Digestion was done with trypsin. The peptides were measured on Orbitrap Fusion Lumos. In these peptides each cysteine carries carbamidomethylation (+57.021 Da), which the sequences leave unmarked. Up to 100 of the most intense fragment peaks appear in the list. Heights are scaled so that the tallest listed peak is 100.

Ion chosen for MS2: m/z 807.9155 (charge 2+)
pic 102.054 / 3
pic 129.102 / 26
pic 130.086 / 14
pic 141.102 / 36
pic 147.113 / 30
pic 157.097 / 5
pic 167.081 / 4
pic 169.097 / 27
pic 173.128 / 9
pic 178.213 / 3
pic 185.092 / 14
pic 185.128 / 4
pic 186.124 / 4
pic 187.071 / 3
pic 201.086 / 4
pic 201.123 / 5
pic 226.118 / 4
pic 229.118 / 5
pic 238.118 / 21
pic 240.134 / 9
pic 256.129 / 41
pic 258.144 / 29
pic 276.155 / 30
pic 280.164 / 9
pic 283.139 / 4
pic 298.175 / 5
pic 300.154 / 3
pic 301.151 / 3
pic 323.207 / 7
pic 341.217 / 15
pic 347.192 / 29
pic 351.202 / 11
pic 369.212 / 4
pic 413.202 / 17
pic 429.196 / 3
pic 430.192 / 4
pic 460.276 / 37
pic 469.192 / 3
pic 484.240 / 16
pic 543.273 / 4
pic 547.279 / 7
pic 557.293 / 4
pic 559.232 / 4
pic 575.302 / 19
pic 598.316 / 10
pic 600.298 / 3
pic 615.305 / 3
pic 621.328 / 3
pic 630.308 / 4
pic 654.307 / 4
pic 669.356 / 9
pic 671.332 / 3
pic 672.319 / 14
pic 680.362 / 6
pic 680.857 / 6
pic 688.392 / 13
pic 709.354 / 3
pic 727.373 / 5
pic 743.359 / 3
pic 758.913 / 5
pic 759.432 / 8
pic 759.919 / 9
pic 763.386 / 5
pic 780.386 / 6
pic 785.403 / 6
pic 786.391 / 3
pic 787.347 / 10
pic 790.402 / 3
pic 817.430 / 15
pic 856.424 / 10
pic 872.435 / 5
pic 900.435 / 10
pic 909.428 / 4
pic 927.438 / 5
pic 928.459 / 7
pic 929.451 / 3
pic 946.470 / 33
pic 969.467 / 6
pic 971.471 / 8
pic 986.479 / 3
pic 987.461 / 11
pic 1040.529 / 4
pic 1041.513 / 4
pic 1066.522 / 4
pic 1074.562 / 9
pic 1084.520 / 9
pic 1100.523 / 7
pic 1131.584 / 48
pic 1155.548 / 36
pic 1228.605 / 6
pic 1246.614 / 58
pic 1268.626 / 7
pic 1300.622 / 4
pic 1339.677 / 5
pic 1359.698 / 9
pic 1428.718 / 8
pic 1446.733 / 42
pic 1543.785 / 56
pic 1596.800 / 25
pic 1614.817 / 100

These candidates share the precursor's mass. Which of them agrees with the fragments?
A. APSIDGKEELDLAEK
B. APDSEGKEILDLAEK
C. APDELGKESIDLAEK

A, that is, APSIDGKEELDLAEK. Counting the matched b and y ions gives 24 for A, 14 for B and 14 for C.

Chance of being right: 0.99
Identified fragments:
  147.113 y1
  276.155 y2
  347.192 y3
  460.276 y4
  575.302 y5
  688.392 y6
  817.430 y7
  946.470 y8
  1074.562 y9
  1131.584 y10
  1246.614 y11
  1359.698 y12
  1446.733 y13
  1543.785 y14
  169.097 b2
  256.129 b3
  369.212 b4
  484.240 b5
  669.356 b7
  927.438 b9
  1040.529 b10
  1155.548 b11
  1268.626 b12
  1339.677 b13
  129.102 y1-H2O
  130.086 y1-NH3
  258.144 y2-H2O
  557.293 y5-H2O
  928.459 y8-H2O
  929.451 y8-NH3
  1228.605 y11-H2O
  1428.718 y13-H2O
  763.386 y14-H2O^2
  238.118 b3-H2O
  351.202 b4-H2O
  780.386 b8-H2O
  909.428 b9-H2O
  141.102 a2
  341.217 a4
  1614.817 precursor
  157.097 PS-CO internal
  167.081 PS-H2O internal
  173.128 SI-CO internal
  185.092 PS internal
  185.128 LA internal
  186.124 GK internal
  201.086 AE internal
  201.123 SI internal
  229.118 ID internal
  280.164 PSI-H2O internal
  298.175 PSI internal
  300.154 DLA internal
  301.151 DGK internal
  413.202 PSID internal
  429.196 DLAE internal
  430.192 DGKE internal
  598.316 PSIDGK internal
  102.054 Imm-E